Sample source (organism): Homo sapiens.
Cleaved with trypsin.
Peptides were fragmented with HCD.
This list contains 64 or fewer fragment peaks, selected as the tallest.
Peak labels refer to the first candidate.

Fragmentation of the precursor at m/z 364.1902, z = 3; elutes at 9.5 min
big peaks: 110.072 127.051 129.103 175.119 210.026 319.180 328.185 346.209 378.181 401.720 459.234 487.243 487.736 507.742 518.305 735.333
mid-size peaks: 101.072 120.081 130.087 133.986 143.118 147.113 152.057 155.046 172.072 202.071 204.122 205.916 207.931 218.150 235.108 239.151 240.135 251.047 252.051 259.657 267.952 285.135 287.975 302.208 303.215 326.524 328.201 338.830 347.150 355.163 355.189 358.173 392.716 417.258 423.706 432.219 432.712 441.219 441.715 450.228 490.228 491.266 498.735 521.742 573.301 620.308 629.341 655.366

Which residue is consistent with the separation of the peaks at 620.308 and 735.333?
The gap amounts to 115.025; the matching residue is aspartate (D) at residue mass 115.027.

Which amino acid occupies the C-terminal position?
It is lysine (K).

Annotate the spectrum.
101.07 imm(Q), 129.10 y1-H2O, 130.09 y1-NH3, 147.11 y1, 218.15 y2, 378.18 y3, 423.71 y7-NH3(2+), 432.22 y7(2+), 487.24 y8-H2O(2+), 487.74 y8-NH3(2+), 491.27 y4, 620.31 y5, 735.33 y6

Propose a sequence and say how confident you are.
* VQKDEIC(+57.02)AK (secure, 99%)

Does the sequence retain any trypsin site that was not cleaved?
1 left uncut: after K3.

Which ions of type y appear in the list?
y1, y2, y3, y4, y5, y6 and y7.

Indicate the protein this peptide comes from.
Probable helicase senataxin (SETX, Q7Z333), residues 782 to 790.

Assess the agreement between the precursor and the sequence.
Computed m/z 364.1902, giving -0.1 ppm error.